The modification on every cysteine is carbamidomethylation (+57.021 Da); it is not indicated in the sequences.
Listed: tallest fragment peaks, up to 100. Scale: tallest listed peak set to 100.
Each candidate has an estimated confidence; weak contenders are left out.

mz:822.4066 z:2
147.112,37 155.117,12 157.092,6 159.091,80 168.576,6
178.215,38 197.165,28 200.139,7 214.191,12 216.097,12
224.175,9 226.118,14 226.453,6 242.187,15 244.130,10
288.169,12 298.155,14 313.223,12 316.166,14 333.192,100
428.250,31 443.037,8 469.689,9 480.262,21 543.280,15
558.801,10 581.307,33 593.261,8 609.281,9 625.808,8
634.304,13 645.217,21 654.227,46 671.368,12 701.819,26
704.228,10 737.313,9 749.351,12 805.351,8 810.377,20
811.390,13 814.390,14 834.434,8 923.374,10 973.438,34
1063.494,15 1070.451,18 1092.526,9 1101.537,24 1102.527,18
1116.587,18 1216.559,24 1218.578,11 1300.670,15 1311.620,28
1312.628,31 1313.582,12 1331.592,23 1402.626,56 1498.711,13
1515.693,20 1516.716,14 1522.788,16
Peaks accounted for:
147.11: y1
159.09: W immonium
214.19: a2
224.18: b2-H2O
242.19: b2
244.13: internal-DK
313.22: b3
316.17: y2-NH3
333.19: y2
428.25: b4
480.26: y3
543.28: b5
581.31: y4
671.37: b6
701.82: y11^2
749.35: b12^2
810.38: y6
834.43: b7
973.44: y7
1063.49: b9
1101.54: y8
1216.56: y9
1311.62: b11
1312.63: b11 M+1
1313.58: y10-H2O
1331.59: y10
1402.63: y11
1515.69: y12
Match: KIADDKYNDTFWK [very strong]
Monoisotopic mass: 1642.7991 Da; Mass error: -0.3 ppm; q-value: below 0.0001; Species: Homo sapiens; Order not shown by the fragments: N8-D9

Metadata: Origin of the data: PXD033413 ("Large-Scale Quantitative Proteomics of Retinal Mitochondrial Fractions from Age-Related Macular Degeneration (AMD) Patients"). The sample comes from Homo sapiens. The protease here was trypsin. The experiment used Orbitrap Fusion Lumos as its mass spectrometer.